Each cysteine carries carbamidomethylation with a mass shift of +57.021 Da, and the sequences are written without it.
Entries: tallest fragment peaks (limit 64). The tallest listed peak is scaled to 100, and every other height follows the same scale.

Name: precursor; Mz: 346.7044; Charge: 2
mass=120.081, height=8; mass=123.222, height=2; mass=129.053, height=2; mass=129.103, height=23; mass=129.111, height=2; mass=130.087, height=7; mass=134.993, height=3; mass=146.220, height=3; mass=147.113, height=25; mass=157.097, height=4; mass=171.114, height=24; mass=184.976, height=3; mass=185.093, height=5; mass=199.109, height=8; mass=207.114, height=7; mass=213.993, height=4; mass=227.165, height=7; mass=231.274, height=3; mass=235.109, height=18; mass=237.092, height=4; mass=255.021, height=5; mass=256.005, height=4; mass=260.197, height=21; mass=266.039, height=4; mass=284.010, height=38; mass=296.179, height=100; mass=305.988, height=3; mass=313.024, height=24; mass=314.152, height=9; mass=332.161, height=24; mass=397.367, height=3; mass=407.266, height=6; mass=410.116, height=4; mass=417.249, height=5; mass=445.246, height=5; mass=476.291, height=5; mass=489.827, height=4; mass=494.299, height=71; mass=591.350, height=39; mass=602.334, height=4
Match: TPSFLK
Conf.: secure
Modified residues: none
Formula: C33H53N7O9
Calculated monoisotopic mass: 691.3905 Da
Mass error: +5.4 ppm
Intensity explained: 76%
Cleavages seen: 5 of 5
Order not fixed by the main ion series: none
Peak annotations: 120.081 (imm F), 129.103 (y1-H2O), 130.087 (y1-NH3), 147.113 (y1), 157.097 (internal PS-CO), 171.114 (a2), 185.093 (internal PS), 199.109 (b2), 207.114 (internal SF-CO), 235.109 (internal SF), 260.197 (y2), 296.179 (y5^2), 314.152 (internal PSF-H2O), 332.161 (internal PSF), 407.266 (y3), 445.246 (internal PSFL), 476.291 (y4-H2O), 494.299 (y4), 591.350 (y5)

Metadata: Organism: Homo sapiens. Protease used: trypsin. Fragmentation used: HCD.